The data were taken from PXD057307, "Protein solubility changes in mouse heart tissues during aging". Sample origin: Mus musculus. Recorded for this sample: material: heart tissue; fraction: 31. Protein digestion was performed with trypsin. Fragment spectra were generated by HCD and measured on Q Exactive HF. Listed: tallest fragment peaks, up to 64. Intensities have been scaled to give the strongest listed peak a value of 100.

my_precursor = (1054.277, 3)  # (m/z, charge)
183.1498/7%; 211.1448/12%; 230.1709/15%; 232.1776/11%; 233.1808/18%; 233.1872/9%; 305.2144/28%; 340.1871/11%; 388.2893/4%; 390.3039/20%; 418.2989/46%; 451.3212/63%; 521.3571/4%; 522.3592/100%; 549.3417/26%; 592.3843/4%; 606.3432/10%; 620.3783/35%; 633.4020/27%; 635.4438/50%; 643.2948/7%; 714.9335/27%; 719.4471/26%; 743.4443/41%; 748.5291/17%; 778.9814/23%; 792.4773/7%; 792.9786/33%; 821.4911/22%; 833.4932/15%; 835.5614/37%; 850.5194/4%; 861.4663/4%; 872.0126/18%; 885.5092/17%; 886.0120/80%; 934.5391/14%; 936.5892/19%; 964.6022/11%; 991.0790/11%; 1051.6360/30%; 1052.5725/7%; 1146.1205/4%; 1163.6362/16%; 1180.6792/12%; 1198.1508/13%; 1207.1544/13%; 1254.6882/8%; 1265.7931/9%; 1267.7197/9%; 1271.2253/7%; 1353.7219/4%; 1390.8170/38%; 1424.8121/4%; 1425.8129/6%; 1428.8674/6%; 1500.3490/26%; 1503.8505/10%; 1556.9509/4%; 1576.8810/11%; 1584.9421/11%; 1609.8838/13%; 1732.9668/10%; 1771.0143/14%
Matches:
1. [TMTpro]-IMAVNK[TMTpro]YGVGEPLESESLIAK[TMTpro] (confidence 99%)
Mods: a TMTpro tag on the N-terminus, a TMTpro tag on K6 and a TMTpro tag on K21
Calculated mass: 3159.8035 Da
Share of listed intensity explained: 80%
Cleavages seen: 20 of 20
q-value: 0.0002
Protein's organism: Mus musculus
Order not shown by the fragments: none
Identified fragments: y2 522.3592 | b11²⁺ 886.0120 | y1 451.3212 | y3 635.4438 | b1 418.2989 | b8²⁺ 743.4443 | y10 1390.8170 | y5 835.5614 | b3 620.3783 | b9²⁺ 792.9786 | y7 1051.6360 | intact tag 305.2144 | b6²⁺ 633.4020 | b7²⁺ 714.9335 | b2 549.3417 | b4 719.4471 | b10²⁺ 821.4911 | a1 390.3039 | y4 748.5291 | b16²⁺ 1163.6362 | b5 833.4932 | b11 1771.0143 | b12²⁺ 934.5391 | b17²⁺ 1207.1544 | b17-H2O²⁺ 1198.1508 | y8 1180.6792 | int PL 211.1448 | b9 1584.9421 | int EPL 340.1871 | y12 1576.8810 | b13²⁺ 991.0790 | y6 964.6022 | y14 1732.9668 | b6 1265.7931 | b18-H2O²⁺ 1254.6882 | int PLESES 643.2948 | y18²⁺ 1271.2253 | int PL-CO 183.1498 | b7 1428.8674 | a3 592.3843 | a9 1556.9509